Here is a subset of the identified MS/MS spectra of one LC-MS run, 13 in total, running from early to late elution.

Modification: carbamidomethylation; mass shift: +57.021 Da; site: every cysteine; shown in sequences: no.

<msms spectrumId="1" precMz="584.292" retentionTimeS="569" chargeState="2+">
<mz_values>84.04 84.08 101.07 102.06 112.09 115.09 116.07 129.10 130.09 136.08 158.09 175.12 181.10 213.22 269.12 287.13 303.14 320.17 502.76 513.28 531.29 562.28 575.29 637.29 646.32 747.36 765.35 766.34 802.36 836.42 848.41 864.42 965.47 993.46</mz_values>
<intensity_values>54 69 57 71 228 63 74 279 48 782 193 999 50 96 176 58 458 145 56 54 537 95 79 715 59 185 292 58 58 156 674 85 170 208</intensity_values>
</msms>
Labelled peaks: 175.12: y1 +R | 531.29: y4 +QVE | 646.32: y5 +D | 747.36: y6 +T | 848.41: y7 +T | 502.76: y8++ +R | 320.17: b2 +YR | 637.29: b5 +TTD | 765.35: b6 +Q | 864.42: b7 +V | 993.46: b8 +E | 158.09: y1-NH3 | 287.13: y2-NH3 | 513.28: y4-H2O | 303.14: b2-NH3 | 836.42: a7 | 965.47: a8 | 575.29: precursor-H2O++ | 84.04: Imm-E-H2O | 101.07: Imm-Q | 102.06: Imm-E | 112.09: Imm-R-NH3 | 136.08: Imm-Y
Peptide candidates:
1. YRTTDQVER - 99%

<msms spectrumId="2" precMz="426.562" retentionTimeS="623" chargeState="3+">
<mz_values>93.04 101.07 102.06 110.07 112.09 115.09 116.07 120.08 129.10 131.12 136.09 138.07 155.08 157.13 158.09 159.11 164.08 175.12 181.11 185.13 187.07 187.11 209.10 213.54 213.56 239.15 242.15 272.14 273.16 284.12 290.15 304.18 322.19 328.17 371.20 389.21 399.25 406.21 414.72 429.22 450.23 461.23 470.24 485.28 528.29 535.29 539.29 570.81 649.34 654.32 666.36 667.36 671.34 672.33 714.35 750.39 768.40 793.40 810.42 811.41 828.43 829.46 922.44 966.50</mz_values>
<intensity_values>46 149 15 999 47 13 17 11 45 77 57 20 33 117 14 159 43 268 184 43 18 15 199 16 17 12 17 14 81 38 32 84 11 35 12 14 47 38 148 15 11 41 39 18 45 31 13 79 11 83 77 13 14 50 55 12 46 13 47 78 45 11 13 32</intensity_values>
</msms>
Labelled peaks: 175.12: y1 +R | 290.15: y2 +D | 273.16: y4++ +VR | 828.43: y7 +PGE | 414.72: y7++ | 535.29: y9++ +LQ | 570.81: y10++ +A | 209.10: b2 +HA | 322.19: b3 +L | 158.09: y1-NH3 | 272.14: y2-H2O | 429.22: y3-NH3 | 528.29: y4-NH3 | 714.35: y6-NH3 | 810.42: y7-H2O | 811.41: y7-NH3 | 406.21: y7-NH3++ | 470.24: y8-NH3++ | 304.18: b3-H2O | 181.11: a2 | 155.08: int. PG | 157.13: int. AL-CO | 185.13: int. AL | 187.07: int. GE | 242.15: int. LQ | 284.12: int. PGE | 371.20: int. VRD | 654.32: int. PGEVRD | 101.07: Imm-Q | 102.06: Imm-E | 110.07: Imm-H | 112.09: Imm-R-NH3
Peptide candidates:
1. HALQPGEVRDR - 99%

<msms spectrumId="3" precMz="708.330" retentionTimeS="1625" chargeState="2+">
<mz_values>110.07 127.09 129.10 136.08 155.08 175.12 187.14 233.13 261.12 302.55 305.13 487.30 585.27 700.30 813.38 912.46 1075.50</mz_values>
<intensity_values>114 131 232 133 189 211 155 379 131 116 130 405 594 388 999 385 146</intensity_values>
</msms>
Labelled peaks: 175.12: y1 +R | 585.27: y5 | 700.30: y6 +D | 813.38: y7 +I | 912.46: y8 +V | 1075.50: y9 +Y | 127.09: int. GP-CO | 155.08: int. GP | 233.13: int. PY-CO | 261.12: int. PY | 110.07: Imm-H | 136.08: Imm-Y
Peptide candidates:
1. GEGPYVIDSEGHR - 99%

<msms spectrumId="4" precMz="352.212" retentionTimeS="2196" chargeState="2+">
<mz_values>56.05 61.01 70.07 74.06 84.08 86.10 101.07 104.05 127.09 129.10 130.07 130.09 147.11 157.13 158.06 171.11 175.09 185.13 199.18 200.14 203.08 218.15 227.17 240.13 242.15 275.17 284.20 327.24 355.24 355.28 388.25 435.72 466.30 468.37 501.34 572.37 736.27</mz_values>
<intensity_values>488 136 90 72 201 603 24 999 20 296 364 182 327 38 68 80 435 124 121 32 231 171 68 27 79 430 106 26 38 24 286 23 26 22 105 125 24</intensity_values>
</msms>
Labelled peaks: 147.11: y1 +K | 218.15: y2 +A | 275.17: y3 +G | 388.25: y4 +L | 501.34: y5 +L | 572.37: y6 +A | 203.08: b2 +MA | 129.10: y1-H2O | 130.09: y1-NH3 | 200.14: y2-H2O | 175.09: a2 | 157.13: int. AL-CO | 171.11: int. LG | 185.13: int. AL | 199.18: int. LL-CO | 227.17: int. LL | 242.15: int. LGA | 284.20: int. LLG | 355.24: int. ALLG | 84.08: Imm-K-NH3 | 86.10: Imm-L/I | 104.05: Imm-M
Peptide candidates:
1. MALLGAK - 99%

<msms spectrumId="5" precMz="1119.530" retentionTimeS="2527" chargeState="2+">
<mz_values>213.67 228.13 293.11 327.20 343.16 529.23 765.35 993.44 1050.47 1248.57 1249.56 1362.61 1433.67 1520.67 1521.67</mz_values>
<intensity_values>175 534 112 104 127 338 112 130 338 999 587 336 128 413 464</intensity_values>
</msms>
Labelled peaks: 529.23: y4 | 765.35: y6 +HV | 993.44: y8 +PM | 1050.47: y9 +G | 1248.57: y11 +PT | 1362.61: y12 +N | 1433.67: y13 +A | 1520.67: y14 +S | 228.13: b2 +LN | 327.20: b3 +V | 293.11: int. EY | 343.16: int. NVE | 1521.67: y14 isotope
Peptide candidates:
1. LNVEYVSANPTGPMHVGHCR - 99%

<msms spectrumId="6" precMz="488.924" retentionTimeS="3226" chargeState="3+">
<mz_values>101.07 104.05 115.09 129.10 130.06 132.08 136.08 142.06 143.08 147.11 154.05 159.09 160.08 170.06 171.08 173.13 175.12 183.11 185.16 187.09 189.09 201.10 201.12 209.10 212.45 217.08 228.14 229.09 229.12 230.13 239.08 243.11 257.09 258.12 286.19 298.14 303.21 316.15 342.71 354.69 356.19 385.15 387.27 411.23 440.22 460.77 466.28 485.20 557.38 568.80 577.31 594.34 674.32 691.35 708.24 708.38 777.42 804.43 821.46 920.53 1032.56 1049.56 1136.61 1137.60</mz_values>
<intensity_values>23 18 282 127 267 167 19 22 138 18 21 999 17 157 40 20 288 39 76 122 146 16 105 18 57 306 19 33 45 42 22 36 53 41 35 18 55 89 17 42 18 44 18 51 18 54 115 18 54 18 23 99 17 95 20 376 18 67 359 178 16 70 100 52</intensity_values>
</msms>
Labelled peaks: 175.12: y1 +R | 303.21: y2 +K | 466.28: y3 +Y | 594.34: y4 +Q | 708.38: y5 +N | 354.69: y5++ | 821.46: y6 +L | 411.23: y6++ | 920.53: y7 +V | 460.77: y7++ | 1049.56: y8 +E | 1136.61: y9 +S | 568.80: y9++ | 143.08: b2 +AA | 286.19: y2-NH3 | 577.31: y4-NH3 | 691.35: y5-NH3 | 804.43: y6-NH3 | 115.09: a2 | 189.09: int. SE-CO | 201.12: int. EV-CO | 217.08: int. SE | 228.14: int. LN | 229.12: int. EV | 230.13: int. AW-CO | 243.11: int. NQ | 258.12: int. AW | 298.14: int. SEV-H2O | 316.15: int. SEV | 356.19: int. LNQ | 101.07: Imm-Q | 136.08: Imm-Y | 159.09: Imm-W
Peptide candidates:
1. AAWSEVLNQYKR - 99%

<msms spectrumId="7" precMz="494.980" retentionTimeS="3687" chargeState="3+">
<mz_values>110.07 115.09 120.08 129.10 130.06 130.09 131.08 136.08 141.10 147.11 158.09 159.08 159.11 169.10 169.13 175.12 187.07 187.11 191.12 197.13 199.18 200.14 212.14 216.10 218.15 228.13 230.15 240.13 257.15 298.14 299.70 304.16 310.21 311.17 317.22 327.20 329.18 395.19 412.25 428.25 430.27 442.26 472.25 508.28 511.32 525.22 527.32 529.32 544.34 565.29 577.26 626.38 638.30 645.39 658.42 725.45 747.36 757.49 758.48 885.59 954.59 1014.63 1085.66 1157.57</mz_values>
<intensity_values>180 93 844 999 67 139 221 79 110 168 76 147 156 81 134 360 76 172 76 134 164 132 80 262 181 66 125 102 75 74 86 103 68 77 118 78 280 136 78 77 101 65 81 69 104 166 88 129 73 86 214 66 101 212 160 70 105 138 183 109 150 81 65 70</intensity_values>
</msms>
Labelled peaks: 147.11: y1 +K | 218.15: y2 +A | 317.22: y3 +V | 159.11: y3++ | 544.34: y5 +NL | 645.39: y6 +T | 758.48: y7 +L | 954.59: y9 +PV | 187.11: b2 +VS | 626.38: b6 | 725.45: b7 +V | 527.32: b10++ +LTN | 129.10: y1-H2O | 130.09: y1-NH3 | 200.14: y2-H2O | 169.10: b2-H2O | 511.32: b5-H2O | 310.21: int. IPV | 311.17: int. LTN-H2O | 327.20: int. NLV | 329.18: int. LTN | 428.25: int. VLTN | 430.27: int. STKI | 442.26: int. LTNL
Peptide candidates:
1. VSTKIPVLTNLVAK - 99%

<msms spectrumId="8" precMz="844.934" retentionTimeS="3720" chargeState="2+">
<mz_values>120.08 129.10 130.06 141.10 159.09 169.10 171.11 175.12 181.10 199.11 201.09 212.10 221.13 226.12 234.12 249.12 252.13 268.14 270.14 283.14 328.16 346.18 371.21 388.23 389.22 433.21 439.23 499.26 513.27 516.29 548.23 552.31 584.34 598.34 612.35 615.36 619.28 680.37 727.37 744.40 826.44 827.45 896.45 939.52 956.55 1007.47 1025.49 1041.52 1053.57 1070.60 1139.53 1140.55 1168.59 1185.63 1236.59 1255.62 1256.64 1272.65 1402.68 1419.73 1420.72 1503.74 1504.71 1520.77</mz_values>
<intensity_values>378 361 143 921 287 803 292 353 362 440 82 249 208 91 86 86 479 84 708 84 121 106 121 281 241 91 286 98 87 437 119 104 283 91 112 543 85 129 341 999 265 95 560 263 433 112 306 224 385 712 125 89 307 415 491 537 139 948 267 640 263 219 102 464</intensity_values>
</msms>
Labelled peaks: 388.23: y3 +RVN | 516.29: y4 +Q | 615.36: y5 +V | 744.40: y6 +E | 956.55: y8 +LV | 1070.60: y9 +N | 1185.63: y10 +D | 1272.65: y11 +S | 1419.73: y12 +F | 1520.77: y13 +T | 169.10: b2 +AP | 270.14: b3 +T | 619.28: b6 +FSD | 371.21: y3-NH3 | 499.26: y4-NH3 | 598.34: y5-NH3 | 727.37: y6-NH3 | 826.44: y7-NH3 | 939.52: y8-NH3 | 1053.57: y9-NH3 | 1168.59: y10-NH3 | 1255.62: y11-NH3 | 1402.68: y12-NH3 | 1503.74: y13-NH3 | 252.13: b3-H2O | 141.10: a2 | 171.11: int. PT-CO | 181.10: int. PT-H2O | 199.11: int. PT | 221.13: int. TF-CO | 249.12: int. TF | 328.16: int. PTF-H2O | 346.18: int. PTF | 433.21: int. PTFS | 513.27: int. EVQR | 548.23: int. PTFSD | 120.08: Imm-F
Peptide candidates:
1. APTFSDNLVEVQRVN - 99%
Another precursor seems to contribute: GDKVAIIWEGDNPNESEQITYR/3 at m/z 845.41, with 175.12: y1 | 439.23: y3 | 552.31: y4 | 584.34: b6 | 680.37: y5 | 896.45: y7 | 1025.49: y8 | 1139.53: y9 | 1236.59: y10

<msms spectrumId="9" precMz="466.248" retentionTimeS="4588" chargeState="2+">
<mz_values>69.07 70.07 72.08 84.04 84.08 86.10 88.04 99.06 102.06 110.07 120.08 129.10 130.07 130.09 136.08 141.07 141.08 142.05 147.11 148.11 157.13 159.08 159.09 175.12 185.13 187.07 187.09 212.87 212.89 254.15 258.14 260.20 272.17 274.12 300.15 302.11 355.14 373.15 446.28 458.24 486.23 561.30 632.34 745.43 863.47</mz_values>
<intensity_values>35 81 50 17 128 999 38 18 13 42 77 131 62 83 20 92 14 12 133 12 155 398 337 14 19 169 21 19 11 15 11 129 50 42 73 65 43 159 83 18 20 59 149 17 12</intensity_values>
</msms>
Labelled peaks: 147.11: y1 +K | 260.20: y2 +L | 446.28: y3 +W | 561.30: y4 +D | 632.34: y5 +A | 745.43: y6 +I | 187.07: b2 +DA | 300.15: b3 +I | 129.10: y1-H2O | 130.09: y1-NH3 | 88.04: a1 | 159.08: a2 | 157.13: int. AI-CO | 185.13: int. AI | 274.12: int. DW-CO | 302.11: int. DW | 373.15: int. ADW | 84.08: Imm-K-NH3 | 86.10: Imm-L/I | 159.09: Imm-W
Peptide candidates:
1. DAIADWLK - 99%

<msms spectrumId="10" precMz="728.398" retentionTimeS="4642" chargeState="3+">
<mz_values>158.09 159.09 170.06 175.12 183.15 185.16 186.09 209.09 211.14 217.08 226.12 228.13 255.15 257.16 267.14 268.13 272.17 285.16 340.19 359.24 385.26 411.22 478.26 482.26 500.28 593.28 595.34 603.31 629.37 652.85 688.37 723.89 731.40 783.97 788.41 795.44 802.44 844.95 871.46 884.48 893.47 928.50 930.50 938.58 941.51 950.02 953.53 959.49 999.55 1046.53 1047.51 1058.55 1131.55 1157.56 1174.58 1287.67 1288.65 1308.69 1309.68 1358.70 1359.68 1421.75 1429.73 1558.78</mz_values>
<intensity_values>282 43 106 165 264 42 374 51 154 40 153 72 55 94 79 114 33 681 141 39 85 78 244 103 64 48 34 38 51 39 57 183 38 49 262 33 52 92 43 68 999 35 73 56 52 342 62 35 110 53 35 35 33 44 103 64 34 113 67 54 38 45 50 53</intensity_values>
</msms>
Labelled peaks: 175.12: y1 +R | 478.26: y4 +TTT | 593.28: y5 +D | 652.85: y11++ | 688.37: y12++ +A | 723.89: y13++ +A | 788.41: y14++ +E | 844.95: y15++ +I | 893.47: y16++ +P | 950.02: y17++ +L | 999.55: y18++ +V | 186.09: b2 +NA | 285.16: b3 +V | 959.49: y8-NH3 | 1046.53: y9-NH3 | 1174.58: y10-NH3 | 1287.67: y11-NH3 | 1358.70: y12-NH3 | 1429.73: y13-NH3 | 1558.78: y14-NH3 | 884.48: y16-H2O++ | 941.51: y17-NH3++ | 267.14: b3-H2O | 268.13: b3-NH3 | 158.09: a2 | 257.16: a3 | 183.15: int. LP-CO | 211.14: int. LP | 217.08: int. DT | 228.13: int. NL | 340.19: int. PIE | 411.22: int. PIEA | 482.26: int. PIEAA | 595.34: int. PIEAAI
Peptide candidates:
1. NAVLPIEAAIQSNLRDTTTR - 99%

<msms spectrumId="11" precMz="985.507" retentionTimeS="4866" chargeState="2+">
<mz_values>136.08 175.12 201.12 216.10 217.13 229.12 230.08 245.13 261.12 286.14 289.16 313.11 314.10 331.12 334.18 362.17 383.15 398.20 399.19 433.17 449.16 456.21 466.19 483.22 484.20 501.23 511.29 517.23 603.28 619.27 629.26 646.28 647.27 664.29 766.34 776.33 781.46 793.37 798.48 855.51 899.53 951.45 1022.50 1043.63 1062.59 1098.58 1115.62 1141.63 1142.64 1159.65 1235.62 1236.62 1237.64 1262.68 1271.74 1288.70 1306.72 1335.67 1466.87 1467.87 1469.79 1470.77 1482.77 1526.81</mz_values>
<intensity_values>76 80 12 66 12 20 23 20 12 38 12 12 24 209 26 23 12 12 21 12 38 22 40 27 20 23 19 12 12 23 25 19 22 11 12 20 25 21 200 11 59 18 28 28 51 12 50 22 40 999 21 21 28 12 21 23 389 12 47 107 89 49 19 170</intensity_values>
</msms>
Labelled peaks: 175.12: y1 +R | 798.48: y7 | 899.53: y8 +T | 1062.59: y9 +Y | 1159.65: y10 +P | 1306.72: y11 +F | 1469.79: y12 +Y | 1526.81: y13 +G | 216.10: b2 +TN | 331.12: b3 +D | 501.23: b5 +LG | 664.29: b6 +Y | 781.46: y7-NH3 | 1141.63: y10-H2O | 1288.70: y11-H2O | 313.11: b3-H2O | 314.10: b3-NH3 | 483.22: b5-H2O | 484.20: b5-NH3 | 646.28: b6-H2O | 201.12: int. DL-CO | 217.13: int. FP-CO | 229.12: int. DL | 230.08: int. ND | 245.13: int. FP | 261.12: int. PY | 286.14: int. DLG | 334.18: int. LGY | 362.17: int. PYT | 398.20: int. PATQ | 511.29: int. PATQL | 136.08: Imm-Y
Peptide candidates:
1. TNDLGYFPYTPATQLIR - 99%

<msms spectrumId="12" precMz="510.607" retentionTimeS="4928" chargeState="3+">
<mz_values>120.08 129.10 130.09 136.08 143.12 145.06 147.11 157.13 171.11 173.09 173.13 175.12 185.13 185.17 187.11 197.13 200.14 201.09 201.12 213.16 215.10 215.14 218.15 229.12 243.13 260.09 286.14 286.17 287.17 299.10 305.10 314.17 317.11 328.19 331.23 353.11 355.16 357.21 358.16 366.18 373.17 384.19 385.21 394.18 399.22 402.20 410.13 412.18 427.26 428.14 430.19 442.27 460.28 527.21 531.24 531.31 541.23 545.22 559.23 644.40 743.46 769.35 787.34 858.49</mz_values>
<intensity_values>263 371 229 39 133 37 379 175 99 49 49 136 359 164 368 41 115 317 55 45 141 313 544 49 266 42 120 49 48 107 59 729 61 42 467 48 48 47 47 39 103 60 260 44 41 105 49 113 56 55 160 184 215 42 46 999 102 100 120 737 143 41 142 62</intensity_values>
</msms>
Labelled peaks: 147.11: y1 +K | 218.15: y2 +A | 331.23: y3 +L | 460.28: y4 +E | 531.31: y5 +A | 644.40: y6 +I | 743.46: y7 +V | 858.49: y8 +D | 243.13: b2 +LE | 358.16: b3 +D | 559.23: b6 +GSG | 787.34: b8 +LD | 129.10: y1-H2O | 130.09: y1-NH3 | 200.14: y2-H2O | 201.12: y2-NH3 | 442.27: y4-H2O | 541.23: b6-H2O | 215.14: a2 | 531.24: a6 | 143.12: int. GL-CO | 145.06: int. GS | 157.13: int. IA-CO | 171.11: int. GL | 173.09: int. AE-CO | 185.13: int. IA | 185.17: int. VI-CO | 187.11: int. DV-CO | 201.09: int. AE | 213.16: int. VI | 215.10: int. DV | 229.12: int. LD | 260.09: int. DGS | 286.14: int. GLD | 314.17: int. IAE | 317.11: int. DGSG | 328.19: int. LDV | 373.17: int. SGLD | 385.21: int. GLDV | 399.22: int. DVIA | 427.26: int. IAEL
Peptide candidates:
1. LEDGSGLDVIAELAK - 99%

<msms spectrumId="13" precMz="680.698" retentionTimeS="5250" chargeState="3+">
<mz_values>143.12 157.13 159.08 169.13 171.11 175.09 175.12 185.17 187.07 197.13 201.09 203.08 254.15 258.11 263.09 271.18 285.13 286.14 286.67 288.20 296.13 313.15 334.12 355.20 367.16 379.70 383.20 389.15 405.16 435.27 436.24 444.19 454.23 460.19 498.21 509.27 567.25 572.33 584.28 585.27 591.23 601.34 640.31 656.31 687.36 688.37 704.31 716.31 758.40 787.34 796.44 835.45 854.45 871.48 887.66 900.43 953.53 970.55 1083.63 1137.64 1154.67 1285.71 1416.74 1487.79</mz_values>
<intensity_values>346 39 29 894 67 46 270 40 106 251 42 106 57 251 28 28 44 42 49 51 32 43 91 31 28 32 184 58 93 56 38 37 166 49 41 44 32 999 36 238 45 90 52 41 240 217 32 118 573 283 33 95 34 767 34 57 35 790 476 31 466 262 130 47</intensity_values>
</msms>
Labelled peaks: 175.12: y1 +R | 288.20: y2 +L | 435.27: y3 +F | 572.33: y4 +H | 286.67: y4++ | 687.36: y5 +D | 758.40: y6 +A | 379.70: y6++ | 871.48: y7 +L | 436.24: y7++ | 970.55: y8 +V | 1083.63: y9 +I | 1154.67: y10 +A | 1285.71: y11 +M | 1416.74: y12 +M | 1487.79: y13 +A | 171.11: b2 +AV | 271.18: y2-NH3 | 854.45: y7-NH3 | 1137.64: y10-NH3 | 143.12: a2 | 159.08: int. GE-CO | 169.13: int. VP-CO | 175.09: int. AM-CO | 187.07: int. GE | 197.13: int. VP | 201.09: int. EA | 203.08: int. AM | 254.15: int. PVG | 258.11: int. GEA | 263.09: int. MM | 285.13: int. HF | 334.12: int. AMM | 383.20: int. PVGE | 389.15: int. GEAM | 405.16: int. AMMA | 454.23: int. PVGEA | 585.27: int. PVGEAM
Peptide candidates:
1. AVPVGEAMMAIVLADHFLR - 99%

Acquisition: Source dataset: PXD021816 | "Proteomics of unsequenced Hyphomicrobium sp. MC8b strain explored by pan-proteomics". The sample derives from Hyphomicrobium sp. MC8b. The proteins underwent trypsin digestion. The instrument in this experiment was Q Exactive HF.